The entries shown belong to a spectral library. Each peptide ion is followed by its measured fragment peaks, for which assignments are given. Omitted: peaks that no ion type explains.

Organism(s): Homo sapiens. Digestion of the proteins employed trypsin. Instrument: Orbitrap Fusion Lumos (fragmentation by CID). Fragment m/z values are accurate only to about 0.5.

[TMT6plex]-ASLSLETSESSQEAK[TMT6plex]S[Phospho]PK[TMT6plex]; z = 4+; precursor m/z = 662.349
376.31 33 y1+
415.80 64 b6++
485.91 43 y5-H3PO4++
499.40 52 y4++
574.22 28 b9++
608.72 31 b10-H2O++
617.92 72 b10++
652.33 98 b11-H2O++
701.32 41 b5+
706.75 29 y8++
790.13 100 b13++
814.99 26 y10++
830.27 36 b6+
Posterior probability: 0.95